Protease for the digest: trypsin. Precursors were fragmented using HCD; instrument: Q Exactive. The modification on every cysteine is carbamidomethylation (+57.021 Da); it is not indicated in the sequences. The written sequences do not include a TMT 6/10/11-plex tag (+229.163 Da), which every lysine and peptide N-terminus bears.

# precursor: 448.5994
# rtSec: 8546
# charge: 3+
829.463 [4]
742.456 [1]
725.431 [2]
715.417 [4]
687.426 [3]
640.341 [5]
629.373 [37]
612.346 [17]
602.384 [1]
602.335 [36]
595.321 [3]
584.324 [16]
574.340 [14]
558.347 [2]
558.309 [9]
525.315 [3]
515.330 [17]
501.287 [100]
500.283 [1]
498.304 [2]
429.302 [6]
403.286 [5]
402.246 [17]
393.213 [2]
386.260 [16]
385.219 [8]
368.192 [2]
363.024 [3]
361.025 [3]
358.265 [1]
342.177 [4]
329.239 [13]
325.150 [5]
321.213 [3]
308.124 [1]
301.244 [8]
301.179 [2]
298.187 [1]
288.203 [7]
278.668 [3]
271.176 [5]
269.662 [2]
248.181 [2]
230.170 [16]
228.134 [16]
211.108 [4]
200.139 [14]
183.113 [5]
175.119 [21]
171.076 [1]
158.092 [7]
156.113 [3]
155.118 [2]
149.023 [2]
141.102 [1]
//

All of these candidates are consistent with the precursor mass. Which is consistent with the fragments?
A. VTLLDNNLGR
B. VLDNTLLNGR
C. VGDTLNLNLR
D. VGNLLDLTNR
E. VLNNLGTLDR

C, VGDTLNLNLR. Matched fragment ions of the b and y series: 2 for A, 2 for B, 12 for C, 3 for D and 2 for E.

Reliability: very strong, 99%
Peaks accounted for: 158.092 = y1-NH3 | 175.119 = y1 | 200.139 = internal LN-CO | 228.134 = internal LN | 230.170 = intact tag | 271.176 = y2-NH3 | 288.203 = y2 | 301.244 = a1 | 329.239 = b1 | 342.177 = internal NLN | 358.265 = a2 | 385.219 = y3-NH3 | 386.260 = b2 | 402.246 = y3 | 498.304 = y4-NH3 | 501.287 = b3 | 515.330 = y4 | 574.340 = a4 | 584.324 = b4-H2O | 602.335 = b4 | 612.346 = y5-NH3 | 629.373 = y5 | 687.426 = a5 | 715.417 = b5 | 725.431 = y6-NH3 | 742.456 = y6 | 829.463 = b6